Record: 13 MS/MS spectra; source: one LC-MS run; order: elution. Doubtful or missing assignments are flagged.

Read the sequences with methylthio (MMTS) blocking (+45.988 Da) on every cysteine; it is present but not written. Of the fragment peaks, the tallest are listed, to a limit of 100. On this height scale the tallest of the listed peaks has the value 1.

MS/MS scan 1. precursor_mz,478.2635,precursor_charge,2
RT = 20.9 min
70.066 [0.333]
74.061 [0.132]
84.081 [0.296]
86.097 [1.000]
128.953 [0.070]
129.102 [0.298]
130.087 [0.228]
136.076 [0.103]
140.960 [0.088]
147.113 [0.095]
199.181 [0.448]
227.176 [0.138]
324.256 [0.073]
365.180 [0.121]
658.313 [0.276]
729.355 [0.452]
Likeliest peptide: IIAHGESTK [90%]
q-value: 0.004
Assignments:
- y1 +K, 147.113
- y6, 658.313
- y7 +A, 729.355
- y7(2+), 365.180
- b2 +II, 227.176
- y1-H2O, 129.102
- y1-NH3, 130.087
- a2, 199.181
- imm. T, 74.061
- imm. K-NH3, 84.081
- imm. L/I, 86.097

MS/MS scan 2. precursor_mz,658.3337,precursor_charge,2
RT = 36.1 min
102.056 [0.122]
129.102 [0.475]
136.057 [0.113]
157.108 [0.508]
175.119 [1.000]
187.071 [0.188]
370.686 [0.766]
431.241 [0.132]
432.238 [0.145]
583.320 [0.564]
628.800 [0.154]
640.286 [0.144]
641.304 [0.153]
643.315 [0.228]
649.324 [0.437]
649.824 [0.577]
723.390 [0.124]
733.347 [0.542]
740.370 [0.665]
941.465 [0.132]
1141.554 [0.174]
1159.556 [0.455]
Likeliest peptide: RPTLDQTEAER [90%]
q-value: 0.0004
Assignments:
- y1 +R, 175.119
- y6, 733.347
- y10, 1159.556
- b5, 583.320
- b8 +QTE, 941.465
- b10 +AE, 1141.554
- y1-H2O, 157.108
- p-H2O(2+), 649.324
- p-NH3(2+), 649.824
- imm. E, 102.056

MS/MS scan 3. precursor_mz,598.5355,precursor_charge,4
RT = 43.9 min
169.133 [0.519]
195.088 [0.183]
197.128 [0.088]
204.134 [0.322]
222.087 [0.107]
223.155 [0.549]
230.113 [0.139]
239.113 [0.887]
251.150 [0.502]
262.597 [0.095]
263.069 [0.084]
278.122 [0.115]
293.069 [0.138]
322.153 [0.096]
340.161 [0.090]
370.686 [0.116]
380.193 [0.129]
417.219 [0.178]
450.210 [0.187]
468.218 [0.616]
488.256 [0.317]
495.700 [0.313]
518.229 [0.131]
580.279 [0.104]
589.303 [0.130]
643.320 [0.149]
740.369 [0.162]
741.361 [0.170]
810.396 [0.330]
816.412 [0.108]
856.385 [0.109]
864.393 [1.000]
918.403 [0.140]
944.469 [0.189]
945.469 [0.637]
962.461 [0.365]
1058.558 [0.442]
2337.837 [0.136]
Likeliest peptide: THTQPVPASFDREDGQHAQNR [90%]
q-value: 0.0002
Assignments:
- y3 +QNR, 417.219
- y4 +A, 488.256
- y7 +GQH, 810.396
- y15(2+), 864.393
- y17(2+) +PV, 962.461
- b2 +TH, 239.113
- b3 +T, 340.161
- b4 +Q, 468.218
- b3-H2O, 322.153
- b4-H2O, 450.210
- int PV-CO, 169.133
- int PV, 197.128
- int TQ, 230.113

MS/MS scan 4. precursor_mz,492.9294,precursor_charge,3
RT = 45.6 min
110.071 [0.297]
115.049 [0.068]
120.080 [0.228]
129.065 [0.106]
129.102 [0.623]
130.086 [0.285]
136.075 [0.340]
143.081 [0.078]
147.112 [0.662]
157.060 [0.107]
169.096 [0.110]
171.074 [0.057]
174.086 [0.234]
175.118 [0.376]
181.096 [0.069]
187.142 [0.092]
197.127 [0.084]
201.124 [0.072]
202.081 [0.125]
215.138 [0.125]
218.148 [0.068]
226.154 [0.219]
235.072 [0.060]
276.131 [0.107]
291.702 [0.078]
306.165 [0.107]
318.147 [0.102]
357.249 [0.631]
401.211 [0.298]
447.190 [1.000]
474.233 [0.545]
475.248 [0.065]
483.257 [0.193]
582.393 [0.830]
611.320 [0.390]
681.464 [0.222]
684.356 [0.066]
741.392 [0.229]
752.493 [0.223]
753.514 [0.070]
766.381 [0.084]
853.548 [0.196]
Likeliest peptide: NSTSSM(ox)TAVPKPLK [99%]
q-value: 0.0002
Assignments:
- y1 +K, 147.112
- y3 +PL, 357.249
- y5 +PK, 582.393
- y5(2+), 291.702
- y6 +V, 681.464
- y7 +A, 752.493
- y8 +T, 853.548
- b2 +NS, 202.081
- y1-H2O, 129.102
- y1-NH3, 130.086
- a2, 174.086

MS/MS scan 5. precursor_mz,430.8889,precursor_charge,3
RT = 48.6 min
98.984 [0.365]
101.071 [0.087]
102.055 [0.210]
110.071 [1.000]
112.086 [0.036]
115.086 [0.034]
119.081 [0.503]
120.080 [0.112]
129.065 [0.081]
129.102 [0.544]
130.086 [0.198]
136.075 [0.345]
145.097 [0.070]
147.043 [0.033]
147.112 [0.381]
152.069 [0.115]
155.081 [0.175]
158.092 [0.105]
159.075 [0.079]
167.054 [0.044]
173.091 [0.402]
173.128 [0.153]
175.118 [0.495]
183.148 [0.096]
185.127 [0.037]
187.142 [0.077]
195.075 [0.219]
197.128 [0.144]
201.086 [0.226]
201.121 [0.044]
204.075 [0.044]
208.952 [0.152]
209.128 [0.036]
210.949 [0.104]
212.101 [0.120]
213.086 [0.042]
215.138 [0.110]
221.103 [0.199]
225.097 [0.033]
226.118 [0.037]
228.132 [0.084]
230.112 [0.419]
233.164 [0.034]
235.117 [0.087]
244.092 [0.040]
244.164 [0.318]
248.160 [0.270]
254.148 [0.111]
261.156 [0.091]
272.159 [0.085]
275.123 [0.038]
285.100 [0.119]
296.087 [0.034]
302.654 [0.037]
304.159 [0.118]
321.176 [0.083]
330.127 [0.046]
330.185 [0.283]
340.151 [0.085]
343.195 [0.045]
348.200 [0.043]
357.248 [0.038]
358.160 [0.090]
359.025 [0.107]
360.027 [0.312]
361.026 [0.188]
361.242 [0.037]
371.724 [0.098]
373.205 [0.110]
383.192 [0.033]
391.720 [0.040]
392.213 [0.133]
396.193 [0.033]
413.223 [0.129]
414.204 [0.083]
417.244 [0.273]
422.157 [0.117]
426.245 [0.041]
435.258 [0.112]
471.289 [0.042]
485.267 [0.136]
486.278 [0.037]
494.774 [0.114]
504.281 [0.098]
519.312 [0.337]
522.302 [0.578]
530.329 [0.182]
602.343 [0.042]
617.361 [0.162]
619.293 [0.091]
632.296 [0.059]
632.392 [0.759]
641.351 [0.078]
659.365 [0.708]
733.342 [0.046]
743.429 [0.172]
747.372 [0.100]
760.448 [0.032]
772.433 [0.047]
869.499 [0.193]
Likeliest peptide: M(ox)HHPLHSLFR [99%]
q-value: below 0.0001
Assignments:
- y1 +R, 175.118
- y4 +SLF, 522.302
- y5 +H, 659.365
- y5(2+), 330.185
- y6 +L, 772.433
- y7 +P, 869.499
- y7(2+), 435.258
- b2 +M(ox)H, 285.100
- b3 +H, 422.157
- b5 +PL, 632.296
- y1-NH3, 158.092
- y5-H2O, 641.351
- y5-H2O(2+), 321.176
- y7-H2O(2+), 426.245
- y8-H2O(2+), 494.774
- b2-CH4SO, 221.103
- b3-CH4SO, 358.160
- int HPL, 348.200
- imm. H, 110.071
- imm. R-NH3, 112.086
- imm. F, 120.080

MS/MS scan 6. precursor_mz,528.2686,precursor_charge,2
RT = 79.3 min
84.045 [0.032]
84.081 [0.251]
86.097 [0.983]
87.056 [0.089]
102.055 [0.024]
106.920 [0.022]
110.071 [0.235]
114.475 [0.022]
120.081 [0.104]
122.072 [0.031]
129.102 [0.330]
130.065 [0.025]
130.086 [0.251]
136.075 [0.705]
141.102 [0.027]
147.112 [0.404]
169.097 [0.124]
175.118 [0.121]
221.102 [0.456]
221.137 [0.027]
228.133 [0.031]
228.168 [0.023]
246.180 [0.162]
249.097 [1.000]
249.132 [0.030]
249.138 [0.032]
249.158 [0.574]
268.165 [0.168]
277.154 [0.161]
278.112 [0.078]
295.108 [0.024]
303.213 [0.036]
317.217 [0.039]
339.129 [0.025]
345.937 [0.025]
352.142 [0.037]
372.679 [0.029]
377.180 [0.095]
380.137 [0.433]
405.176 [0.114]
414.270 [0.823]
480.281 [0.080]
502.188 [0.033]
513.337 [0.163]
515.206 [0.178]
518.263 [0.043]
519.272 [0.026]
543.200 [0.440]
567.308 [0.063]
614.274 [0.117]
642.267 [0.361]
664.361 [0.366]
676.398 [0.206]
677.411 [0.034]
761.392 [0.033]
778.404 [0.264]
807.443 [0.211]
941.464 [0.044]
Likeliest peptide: (pyro)-QHMYVPAVK [99%]
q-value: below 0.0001
Assignments:
- y1 +K, 147.112
- y2 +V, 246.180
- y3 +A, 317.217
- y4 +P, 414.270
- y5 +V, 513.337
- y6 +Y, 676.398
- y7 +M, 807.443
- b2 +(pyro)-QH, 249.097
- b3 +M, 380.137
- b4 +Y, 543.200
- b5 +V, 642.267
- y1-H2O, 129.102
- y1-NH3, 130.086
- y2-H2O, 228.168
- a1, 84.045
- a2, 221.102
- a3, 352.142
- a4, 515.206
- a5, 614.274
- int PA-CO, 141.102
- int PA, 169.097
- int VPA, 268.165
- int MY, 295.108
- imm. K-NH3, 84.081
- imm. H, 110.071
- imm. Y, 136.075

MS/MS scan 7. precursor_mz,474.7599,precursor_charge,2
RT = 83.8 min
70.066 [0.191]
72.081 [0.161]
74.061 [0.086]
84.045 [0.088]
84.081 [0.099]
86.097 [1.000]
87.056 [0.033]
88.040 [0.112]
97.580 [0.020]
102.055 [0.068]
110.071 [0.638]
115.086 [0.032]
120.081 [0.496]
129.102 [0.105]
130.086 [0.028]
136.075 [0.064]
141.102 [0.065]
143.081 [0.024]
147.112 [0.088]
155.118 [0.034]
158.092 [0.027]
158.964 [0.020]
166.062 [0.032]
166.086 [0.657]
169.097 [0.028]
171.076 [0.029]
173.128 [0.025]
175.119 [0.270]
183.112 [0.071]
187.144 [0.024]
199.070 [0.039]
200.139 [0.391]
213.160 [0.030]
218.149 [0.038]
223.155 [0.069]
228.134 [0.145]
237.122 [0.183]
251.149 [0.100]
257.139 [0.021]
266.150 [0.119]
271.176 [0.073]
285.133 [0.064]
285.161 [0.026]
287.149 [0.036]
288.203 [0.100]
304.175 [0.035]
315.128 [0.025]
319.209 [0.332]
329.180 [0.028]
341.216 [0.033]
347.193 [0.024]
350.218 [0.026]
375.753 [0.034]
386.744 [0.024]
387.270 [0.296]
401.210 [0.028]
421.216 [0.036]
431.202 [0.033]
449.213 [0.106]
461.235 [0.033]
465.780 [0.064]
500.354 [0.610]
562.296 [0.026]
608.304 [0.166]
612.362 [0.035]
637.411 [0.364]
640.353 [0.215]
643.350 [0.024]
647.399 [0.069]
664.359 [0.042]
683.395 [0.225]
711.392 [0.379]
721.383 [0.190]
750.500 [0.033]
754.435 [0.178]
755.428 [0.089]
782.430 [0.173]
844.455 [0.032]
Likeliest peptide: NLLFNEAK [99%]
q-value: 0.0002
Assignments:
- y1 +K, 147.112
- y2 +A, 218.149
- y3 +E, 347.193
- y4 +N, 461.235
- y5 +F, 608.304
- y6 +L, 721.383
- b2 +NL, 228.134
- b3 +L, 341.216
- y1-H2O, 129.102
- y1-NH3, 130.086
- y3-H2O, 329.180
- a1, 87.056
- a2, 200.139
- int NEA, 315.128
- imm. E-H2O, 84.045
- imm. K-NH3, 84.081
- imm. L/I, 86.097
- imm. E, 102.055
- imm. F, 120.081

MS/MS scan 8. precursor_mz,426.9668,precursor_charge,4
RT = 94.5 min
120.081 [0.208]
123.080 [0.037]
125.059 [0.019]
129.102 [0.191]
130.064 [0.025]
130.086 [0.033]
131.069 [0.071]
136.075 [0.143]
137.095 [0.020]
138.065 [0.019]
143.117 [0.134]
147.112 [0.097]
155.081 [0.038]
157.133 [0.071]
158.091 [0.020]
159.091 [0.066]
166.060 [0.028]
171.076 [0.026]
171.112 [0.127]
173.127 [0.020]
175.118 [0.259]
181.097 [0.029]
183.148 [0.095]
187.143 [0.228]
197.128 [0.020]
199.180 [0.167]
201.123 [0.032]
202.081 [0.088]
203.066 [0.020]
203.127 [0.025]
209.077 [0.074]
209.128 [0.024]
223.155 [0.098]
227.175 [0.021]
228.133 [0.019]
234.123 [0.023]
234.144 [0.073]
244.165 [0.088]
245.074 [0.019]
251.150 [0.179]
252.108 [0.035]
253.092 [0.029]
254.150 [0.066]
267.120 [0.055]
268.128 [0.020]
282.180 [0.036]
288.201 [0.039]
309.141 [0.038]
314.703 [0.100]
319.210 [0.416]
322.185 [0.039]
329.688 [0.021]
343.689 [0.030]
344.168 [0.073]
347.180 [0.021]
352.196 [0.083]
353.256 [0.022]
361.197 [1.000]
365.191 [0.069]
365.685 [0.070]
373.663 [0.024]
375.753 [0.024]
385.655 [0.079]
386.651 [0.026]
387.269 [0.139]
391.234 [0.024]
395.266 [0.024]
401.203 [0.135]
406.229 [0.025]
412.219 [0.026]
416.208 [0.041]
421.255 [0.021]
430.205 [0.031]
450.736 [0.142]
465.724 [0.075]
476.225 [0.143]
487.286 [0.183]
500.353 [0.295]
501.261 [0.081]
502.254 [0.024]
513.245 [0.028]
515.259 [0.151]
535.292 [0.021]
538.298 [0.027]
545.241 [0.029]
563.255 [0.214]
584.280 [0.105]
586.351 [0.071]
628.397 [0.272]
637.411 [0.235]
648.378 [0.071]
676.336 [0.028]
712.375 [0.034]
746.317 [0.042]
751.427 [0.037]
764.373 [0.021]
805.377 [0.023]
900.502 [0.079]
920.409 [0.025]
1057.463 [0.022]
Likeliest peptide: VALHNIHDEISDWR [99%]
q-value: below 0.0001
Assignments:
- y1 +R, 175.118
- y2 +W, 361.197
- y3 +D, 476.225
- y4 +S, 563.255
- y5 +I, 676.336
- y6 +E, 805.377
- y7 +D, 920.409
- y8 +H, 1057.463
- b2 +VA, 171.112
- b4 +LH, 421.255
- b5 +N, 535.292
- b6 +I, 648.378
- b8(2+) +HD, 450.736
- b9(2+) +E, 515.259
- y1-NH3, 158.091
- y2-NH3, 344.168
- y4-H2O, 545.241
- a2, 143.117
- int ALH, 322.185
- int LHN, 365.191
- imm. W, 159.091

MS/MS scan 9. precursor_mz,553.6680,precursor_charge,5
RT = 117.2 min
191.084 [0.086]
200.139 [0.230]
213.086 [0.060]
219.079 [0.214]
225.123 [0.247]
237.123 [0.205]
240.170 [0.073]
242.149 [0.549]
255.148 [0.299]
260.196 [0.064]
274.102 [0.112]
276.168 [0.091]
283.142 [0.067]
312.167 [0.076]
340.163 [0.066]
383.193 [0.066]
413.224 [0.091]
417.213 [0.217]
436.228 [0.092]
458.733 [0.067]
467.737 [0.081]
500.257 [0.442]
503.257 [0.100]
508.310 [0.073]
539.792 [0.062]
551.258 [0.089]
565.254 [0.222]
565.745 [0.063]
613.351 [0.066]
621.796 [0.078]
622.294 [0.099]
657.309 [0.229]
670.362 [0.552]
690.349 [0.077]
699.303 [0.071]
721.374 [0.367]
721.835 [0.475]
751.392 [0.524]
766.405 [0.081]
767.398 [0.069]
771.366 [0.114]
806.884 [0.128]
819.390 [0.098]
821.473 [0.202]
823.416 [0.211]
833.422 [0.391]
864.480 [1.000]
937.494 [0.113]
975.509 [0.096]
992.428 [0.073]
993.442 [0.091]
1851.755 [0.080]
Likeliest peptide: GVDRESYANHLAEVAM(ox)ATYGLSHTR [99%]
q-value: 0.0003
Assignments:
- y2 +TR, 276.168
- y3 +H, 413.224
- y4 +S, 500.257
- y5 +L, 613.351
- y6 +G, 670.362
- y7 +Y, 833.422
- y7(2+), 417.213
- y8(2+) +T, 467.737
- y8(3+), 312.167
- y9(2+) +A, 503.257
- b9, 992.428
- b10(2+) +H, 565.254
- b11(2+) +L, 621.796
- b12(2+) +A, 657.309
- b13(2+) +E, 721.835
- b14(2+) +V, 771.366
- b15(2+) +A, 806.884
- y8-H2O(2+), 458.733
- int ANHL, 436.228
- b11(2+) M+1, 622.294

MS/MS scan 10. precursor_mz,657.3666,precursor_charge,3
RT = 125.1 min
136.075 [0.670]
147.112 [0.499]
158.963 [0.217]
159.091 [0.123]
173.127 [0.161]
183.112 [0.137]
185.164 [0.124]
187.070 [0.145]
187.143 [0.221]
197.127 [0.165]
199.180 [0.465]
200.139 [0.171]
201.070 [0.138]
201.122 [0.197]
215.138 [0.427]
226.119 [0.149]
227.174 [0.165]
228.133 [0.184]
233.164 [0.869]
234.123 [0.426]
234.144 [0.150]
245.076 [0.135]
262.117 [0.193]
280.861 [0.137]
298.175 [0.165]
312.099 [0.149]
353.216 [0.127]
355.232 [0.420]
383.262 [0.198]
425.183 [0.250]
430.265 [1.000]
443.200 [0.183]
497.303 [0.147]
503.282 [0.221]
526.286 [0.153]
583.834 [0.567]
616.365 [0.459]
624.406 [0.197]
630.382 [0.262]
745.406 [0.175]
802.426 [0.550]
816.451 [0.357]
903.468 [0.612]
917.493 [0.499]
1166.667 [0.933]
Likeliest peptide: ILQVGIINSETGEIEQVK [99%]
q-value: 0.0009
Assignments:
- y1 +K, 147.112
- y4 +EQV, 503.282
- y5 +I, 616.365
- y6 +E, 745.406
- y7 +G, 802.426
- y8 +T, 903.468
- b2 +IL, 227.174
- b3 +Q, 355.232
- b6 +VGI, 624.406
- a2, 199.180
- int VGII, 383.262

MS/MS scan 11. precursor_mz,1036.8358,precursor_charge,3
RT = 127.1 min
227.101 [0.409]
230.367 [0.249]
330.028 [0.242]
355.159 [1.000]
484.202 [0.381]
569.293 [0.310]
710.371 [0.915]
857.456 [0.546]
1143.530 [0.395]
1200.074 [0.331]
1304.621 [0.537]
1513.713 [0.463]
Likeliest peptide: PEQELLIGQEMNTLHAGSSTDGINVGNAGR [60%]; something else [40%]
Assignments:
- y9, 857.456
- y14, 1304.621
- y23(2+), 1143.530
- y24(2+) +I, 1200.074
- b2 +PE, 227.101
- b3 +Q, 355.159
- b4 +E, 484.202
- b6 +LL, 710.371

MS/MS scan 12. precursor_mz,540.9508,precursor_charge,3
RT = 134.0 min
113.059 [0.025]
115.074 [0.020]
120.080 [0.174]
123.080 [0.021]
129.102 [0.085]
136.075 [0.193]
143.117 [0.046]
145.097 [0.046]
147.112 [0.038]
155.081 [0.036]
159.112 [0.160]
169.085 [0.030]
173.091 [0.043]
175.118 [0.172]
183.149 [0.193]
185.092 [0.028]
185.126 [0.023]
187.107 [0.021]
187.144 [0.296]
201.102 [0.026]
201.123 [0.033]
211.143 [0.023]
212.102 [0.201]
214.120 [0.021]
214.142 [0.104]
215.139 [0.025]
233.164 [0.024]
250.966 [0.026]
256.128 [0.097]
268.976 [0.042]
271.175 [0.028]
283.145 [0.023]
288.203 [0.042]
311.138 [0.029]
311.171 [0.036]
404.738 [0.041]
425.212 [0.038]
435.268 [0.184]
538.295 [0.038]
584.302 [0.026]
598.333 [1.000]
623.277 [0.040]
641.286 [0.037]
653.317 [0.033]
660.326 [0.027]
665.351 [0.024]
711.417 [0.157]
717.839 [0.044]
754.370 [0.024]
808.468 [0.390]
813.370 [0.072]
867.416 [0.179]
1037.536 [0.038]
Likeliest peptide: ATTPNVNDPIYFLR [99%]
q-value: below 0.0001
Assignments:
- y1 +R, 175.118
- y2 +L, 288.203
- y3 +F, 435.268
- y4 +Y, 598.333
- y5 +I, 711.417
- y6 +P, 808.468
- y6(2+), 404.738
- y8 +ND, 1037.536
- b2 +AT, 173.091
- b6, 584.302
- b8 +ND, 813.370
- y2-NH3, 271.175
- y11-H2O(2+), 665.351
- b2-H2O, 155.081
- b3-H2O, 256.128
- a2, 145.097
- int PI-CO, 183.149
- int PI, 211.143
- int PN, 212.102
- int NV, 214.120
- int YF-CO, 283.145
- int YF, 311.138
- int PNV, 311.171
- int PNVN, 425.212
- imm. F, 120.080
- imm. Y, 136.075

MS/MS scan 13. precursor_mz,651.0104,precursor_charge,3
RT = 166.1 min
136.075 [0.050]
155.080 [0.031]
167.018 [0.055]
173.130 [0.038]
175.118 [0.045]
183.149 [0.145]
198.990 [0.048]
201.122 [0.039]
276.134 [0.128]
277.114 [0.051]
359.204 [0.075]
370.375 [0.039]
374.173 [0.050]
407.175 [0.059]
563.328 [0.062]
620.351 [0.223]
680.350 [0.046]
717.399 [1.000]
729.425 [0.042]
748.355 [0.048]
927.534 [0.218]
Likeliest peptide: FQMLEVFEPIPGALGFR [90%]
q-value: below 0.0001
Assignments:
- y1 +R, 175.118
- y5, 563.328
- y6 +G, 620.351
- y7 +P, 717.399
- y7(2+), 359.204
- y9 +PI, 927.534
- b2 +FQ, 276.134
- b3 +M, 407.175
- int PG, 155.080
- int MLE, 374.173

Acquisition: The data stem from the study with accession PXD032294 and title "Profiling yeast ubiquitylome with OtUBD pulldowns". Origin (species): Saccharomyces cerevisiae. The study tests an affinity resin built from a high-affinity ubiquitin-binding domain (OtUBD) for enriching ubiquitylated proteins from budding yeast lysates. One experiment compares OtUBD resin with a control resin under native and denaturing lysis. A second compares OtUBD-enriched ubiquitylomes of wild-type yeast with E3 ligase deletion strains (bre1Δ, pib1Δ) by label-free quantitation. Conditions of this sample: material: whole cell lysate, affinity pulldown eluate; medium: YPD; time: mid-exponential phase. Protein digestion was performed with trypsin. The instrument was Q Exactive.